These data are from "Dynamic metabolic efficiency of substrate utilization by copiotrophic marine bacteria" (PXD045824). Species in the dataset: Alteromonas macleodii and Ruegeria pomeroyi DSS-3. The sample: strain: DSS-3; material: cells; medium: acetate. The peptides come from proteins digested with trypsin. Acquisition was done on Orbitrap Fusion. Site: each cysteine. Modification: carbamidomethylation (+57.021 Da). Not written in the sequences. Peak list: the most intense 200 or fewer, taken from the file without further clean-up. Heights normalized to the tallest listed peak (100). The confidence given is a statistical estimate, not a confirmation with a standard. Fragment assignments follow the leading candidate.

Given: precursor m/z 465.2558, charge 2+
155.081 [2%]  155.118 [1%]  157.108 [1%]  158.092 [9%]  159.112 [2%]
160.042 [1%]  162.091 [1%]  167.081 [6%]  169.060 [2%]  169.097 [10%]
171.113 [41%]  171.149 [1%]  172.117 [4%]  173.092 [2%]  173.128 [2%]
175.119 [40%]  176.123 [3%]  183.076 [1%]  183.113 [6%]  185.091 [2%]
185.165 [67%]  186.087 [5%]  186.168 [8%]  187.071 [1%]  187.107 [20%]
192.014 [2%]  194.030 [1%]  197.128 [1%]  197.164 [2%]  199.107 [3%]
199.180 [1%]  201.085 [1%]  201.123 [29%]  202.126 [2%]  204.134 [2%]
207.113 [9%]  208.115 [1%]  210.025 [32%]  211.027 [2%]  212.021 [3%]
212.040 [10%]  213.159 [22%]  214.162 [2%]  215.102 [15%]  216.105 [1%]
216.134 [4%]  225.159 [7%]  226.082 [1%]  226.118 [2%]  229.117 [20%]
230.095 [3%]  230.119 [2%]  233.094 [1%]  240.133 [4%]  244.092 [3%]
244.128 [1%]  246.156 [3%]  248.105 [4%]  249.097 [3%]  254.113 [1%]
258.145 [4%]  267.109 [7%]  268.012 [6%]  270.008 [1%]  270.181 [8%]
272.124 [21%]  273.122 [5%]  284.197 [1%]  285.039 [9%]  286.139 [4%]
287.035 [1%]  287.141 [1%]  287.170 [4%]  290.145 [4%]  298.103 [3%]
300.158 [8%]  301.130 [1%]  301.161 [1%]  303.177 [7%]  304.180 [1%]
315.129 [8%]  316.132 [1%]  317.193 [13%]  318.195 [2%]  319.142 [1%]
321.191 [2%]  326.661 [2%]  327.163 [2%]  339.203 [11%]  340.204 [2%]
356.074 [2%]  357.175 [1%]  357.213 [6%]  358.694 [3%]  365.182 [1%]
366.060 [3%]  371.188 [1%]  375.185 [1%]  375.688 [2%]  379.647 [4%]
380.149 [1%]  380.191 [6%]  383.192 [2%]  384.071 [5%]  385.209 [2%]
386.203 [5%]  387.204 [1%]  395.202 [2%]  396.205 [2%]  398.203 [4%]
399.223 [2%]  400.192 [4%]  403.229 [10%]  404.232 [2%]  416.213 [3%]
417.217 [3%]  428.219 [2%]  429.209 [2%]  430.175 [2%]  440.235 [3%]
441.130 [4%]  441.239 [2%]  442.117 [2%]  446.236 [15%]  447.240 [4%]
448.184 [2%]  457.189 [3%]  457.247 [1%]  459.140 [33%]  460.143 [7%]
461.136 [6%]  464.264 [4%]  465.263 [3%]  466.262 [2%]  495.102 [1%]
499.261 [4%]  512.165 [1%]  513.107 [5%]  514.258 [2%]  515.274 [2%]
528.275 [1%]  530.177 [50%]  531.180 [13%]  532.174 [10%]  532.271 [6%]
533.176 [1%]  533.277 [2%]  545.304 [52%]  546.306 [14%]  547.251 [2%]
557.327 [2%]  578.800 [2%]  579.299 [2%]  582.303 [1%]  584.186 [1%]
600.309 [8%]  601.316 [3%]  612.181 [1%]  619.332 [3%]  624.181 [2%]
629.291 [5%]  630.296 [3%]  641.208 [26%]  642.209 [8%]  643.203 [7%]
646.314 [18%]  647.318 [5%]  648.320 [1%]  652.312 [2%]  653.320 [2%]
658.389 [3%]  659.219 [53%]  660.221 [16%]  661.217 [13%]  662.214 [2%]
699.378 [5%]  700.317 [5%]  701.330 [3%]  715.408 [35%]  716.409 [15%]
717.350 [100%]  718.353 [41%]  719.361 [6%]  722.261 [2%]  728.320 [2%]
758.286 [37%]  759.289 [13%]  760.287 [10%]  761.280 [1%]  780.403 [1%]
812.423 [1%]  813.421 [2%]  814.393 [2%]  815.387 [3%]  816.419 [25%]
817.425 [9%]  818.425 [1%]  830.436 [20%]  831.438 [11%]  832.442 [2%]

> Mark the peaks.
y1 175.12
y2 246.16
y3 317.19
y4 446.24
y5 545.30
y6 658.39
y7 715.41
y8 830.44
b2 215.10
b3 272.12
b4 385.21
y1-H2O 157.11
y1-NH3 158.09
y4-NH3 429.21
y5-NH3 528.28
y8-H2O 812.42
b3-H2O 254.11
a2 187.11
a3 244.13
a4 357.21
internal GIV 270.18
internal DGI 286.14
internal VEA 300.16
internal GIVE 399.22
y1 M+1 176.12
b2 M+1 216.11
internal DGI M+1 287.14
internal VEA M+1 301.16
y3 M+1 318.20
y4 M+1 447.24
y5 M+1 546.31
y7 M+1 716.41
y8 M+1 831.44
y8 M+2 832.44

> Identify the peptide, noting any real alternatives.
1) VDGIVEAAR, probability 99%

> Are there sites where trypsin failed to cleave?
No missed sites.